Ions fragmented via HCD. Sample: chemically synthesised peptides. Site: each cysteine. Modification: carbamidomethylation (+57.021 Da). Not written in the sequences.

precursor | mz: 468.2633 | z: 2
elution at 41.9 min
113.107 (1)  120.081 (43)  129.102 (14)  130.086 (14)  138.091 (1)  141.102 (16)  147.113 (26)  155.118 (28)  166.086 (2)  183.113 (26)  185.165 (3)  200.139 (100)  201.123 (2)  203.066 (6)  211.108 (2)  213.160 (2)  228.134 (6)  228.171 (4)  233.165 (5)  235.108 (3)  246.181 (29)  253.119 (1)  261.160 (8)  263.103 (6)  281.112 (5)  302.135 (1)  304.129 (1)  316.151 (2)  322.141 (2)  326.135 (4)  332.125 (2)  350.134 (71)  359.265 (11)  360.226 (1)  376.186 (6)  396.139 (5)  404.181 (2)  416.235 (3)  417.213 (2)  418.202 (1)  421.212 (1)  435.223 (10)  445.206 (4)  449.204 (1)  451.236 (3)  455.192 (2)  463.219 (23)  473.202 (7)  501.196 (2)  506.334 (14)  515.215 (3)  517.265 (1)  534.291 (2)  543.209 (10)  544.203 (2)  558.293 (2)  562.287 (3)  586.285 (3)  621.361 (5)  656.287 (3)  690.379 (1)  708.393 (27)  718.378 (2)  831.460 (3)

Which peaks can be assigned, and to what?
y1 (147.113), y2 (246.181), y3 (359.265), y4 (506.334), y5 (621.361), y6 (708.393), b2 (228.134), y1-H2O (129.102), y1-NH3 (130.086), y2-H2O (228.171), y6-H2O (690.379), b2-NH3 (211.108), a2 (200.139), internal IS-H2O (183.113), internal LV-CO (185.165), internal IS (201.123), internal SD (203.066), internal LV (213.160), internal FL-CO (233.165), internal DF-CO (235.108), internal FL (261.160), internal DF (263.103), internal ISD (316.151), internal SDF-H2O (332.125), internal SDF (350.134), internal FLV (360.226), internal DFL (376.186), internal ISDF (463.219), immonium F (120.081)

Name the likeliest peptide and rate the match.
NISDFLVK (confidence 0.99)